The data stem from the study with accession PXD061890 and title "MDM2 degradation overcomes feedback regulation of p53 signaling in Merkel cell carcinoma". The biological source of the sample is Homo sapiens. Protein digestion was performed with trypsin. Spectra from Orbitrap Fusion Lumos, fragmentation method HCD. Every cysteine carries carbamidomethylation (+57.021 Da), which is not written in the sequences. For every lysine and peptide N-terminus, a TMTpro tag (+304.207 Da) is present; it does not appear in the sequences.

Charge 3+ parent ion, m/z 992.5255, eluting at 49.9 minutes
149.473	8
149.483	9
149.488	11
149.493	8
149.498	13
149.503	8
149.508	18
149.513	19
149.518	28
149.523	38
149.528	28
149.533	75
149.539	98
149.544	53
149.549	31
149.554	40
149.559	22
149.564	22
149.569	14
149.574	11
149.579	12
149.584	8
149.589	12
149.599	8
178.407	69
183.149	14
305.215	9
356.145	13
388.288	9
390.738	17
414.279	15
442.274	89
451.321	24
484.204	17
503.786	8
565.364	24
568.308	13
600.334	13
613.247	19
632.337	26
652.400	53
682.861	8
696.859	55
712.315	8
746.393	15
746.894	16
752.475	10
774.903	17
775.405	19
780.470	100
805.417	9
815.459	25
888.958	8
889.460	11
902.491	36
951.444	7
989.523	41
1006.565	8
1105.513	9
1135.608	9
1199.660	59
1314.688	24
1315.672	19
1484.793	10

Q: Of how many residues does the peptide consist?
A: 21 amino acid residues.

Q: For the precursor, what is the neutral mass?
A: 2974.555 Da, where the mass equals 3 times (m/z − 1.00728).

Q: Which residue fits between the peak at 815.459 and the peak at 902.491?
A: The two peaks differ by 87.032; this matches serine (S), residue mass 87.032.

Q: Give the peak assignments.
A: 780.470 b4; 442.274 b1; 1199.660 y8; 696.859 b9^2; 989.523 y6; 902.491 y5; 632.337 b8^2; 815.459 y4; 565.364 y2; 1314.688 y9; 451.321 y1; 613.247 int PEEQE; 775.405 b11^2+i; 774.903 b11^2; 484.204 int QPEE; 390.738 b4^2; 746.894 b10^2+i; 414.279 a1; 746.393 b10^2; 356.145 int PEE; 568.308 b7^2; 600.334 y8^2; 889.460 b13^2+i; 1484.793 y11; 752.475 a4; 1135.608 b7; 305.215 intact tag; 712.315 int PEEQEV; 503.786 b6^2; 888.958 b13^2; 1006.565 b6

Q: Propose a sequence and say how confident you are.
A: HPLQPEEQEVGIDPLSSYSNK
Confidence in the match: 99%

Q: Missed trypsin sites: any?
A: Zero missed sites.

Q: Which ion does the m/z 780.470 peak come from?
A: The ion b4 gives the peak at m/z 780.470; it corresponds to the first 4 residues (HPLQ), charge 1+.